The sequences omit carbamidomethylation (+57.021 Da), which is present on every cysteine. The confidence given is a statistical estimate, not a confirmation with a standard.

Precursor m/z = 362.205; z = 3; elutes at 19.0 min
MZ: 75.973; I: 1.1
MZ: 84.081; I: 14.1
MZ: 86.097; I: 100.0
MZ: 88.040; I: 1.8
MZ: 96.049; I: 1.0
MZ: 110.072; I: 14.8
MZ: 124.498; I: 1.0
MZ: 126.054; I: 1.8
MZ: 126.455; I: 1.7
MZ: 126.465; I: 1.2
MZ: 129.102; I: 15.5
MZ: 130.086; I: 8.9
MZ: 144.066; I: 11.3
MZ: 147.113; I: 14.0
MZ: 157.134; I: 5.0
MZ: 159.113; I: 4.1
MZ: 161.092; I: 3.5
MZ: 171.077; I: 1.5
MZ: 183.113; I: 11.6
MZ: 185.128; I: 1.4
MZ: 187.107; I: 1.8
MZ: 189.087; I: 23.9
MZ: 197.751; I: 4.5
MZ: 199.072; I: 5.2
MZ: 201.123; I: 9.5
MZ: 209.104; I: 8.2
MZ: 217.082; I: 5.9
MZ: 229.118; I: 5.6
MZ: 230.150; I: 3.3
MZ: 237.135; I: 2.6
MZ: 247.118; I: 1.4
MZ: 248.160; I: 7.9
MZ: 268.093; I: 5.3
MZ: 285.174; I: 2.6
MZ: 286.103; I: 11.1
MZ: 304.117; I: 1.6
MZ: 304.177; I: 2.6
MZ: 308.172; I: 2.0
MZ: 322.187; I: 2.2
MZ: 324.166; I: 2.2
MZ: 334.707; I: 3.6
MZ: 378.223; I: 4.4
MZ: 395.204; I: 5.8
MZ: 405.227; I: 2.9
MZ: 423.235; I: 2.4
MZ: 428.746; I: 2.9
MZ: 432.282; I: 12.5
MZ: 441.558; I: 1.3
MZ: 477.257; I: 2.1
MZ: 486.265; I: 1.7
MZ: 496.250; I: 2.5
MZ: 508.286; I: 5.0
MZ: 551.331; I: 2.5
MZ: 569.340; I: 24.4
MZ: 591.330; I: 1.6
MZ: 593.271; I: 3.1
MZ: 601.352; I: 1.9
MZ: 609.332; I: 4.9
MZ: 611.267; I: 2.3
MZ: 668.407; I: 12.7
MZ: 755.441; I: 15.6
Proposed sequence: LDTSVHALTK
Certainty: near certain
Modifications: none
Molecular formula: C47H81N13O16
Calculated mass: 1083.5924 Da
Intensity explained: 81%
Cleavages seen: 8 of 9
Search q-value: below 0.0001
Organism: Sordaria macrospora
Precursor neutral mass: 1083.593 Da
Residues whose order the peaks leave open: A7-L8
Assigned peaks:
84.081: imm K-NH3
86.097: imm L/I
88.040: imm D
110.072: imm H
129.102: y1-H2O
130.086: y1-NH3
147.113: y1
157.134: internal AL-CO
159.113: internal SV-CO
161.092: internal TS-CO
171.077: internal TS-H2O
185.128: internal AL
187.107: internal SV
189.087: internal TS
199.072: internal DT-H2O
201.123: a2
209.104: internal HA
217.082: internal DT
229.118: b2
230.150: y2-H2O
237.135: internal VH
248.160: y2
285.174: y5²⁺
308.172: internal VHA
322.187: internal HAL
324.166: internal SVH
334.707: y6²⁺
378.223: y7²⁺
395.204: internal SVHA
423.235: internal HALT
428.746: y8²⁺
432.282: y4
477.257: y9-H2O²⁺
486.265: y9²⁺
551.331: y5-H2O
569.340: y5
668.407: y6
755.441: y7

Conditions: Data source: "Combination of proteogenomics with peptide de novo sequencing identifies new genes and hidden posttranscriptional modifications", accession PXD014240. Sample species: Sordaria macrospora. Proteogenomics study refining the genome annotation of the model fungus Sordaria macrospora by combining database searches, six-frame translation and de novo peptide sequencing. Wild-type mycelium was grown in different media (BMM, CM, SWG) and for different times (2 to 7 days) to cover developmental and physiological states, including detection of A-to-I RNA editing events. Sample conditions: strain: R19027 (wild type); genotype: wild type; genome: PRJNA391581; material: mycelium; time: 7 days; medium: BMM liquid medium; method: trypsin digestion, pH 8. The proteins underwent trypsin digestion.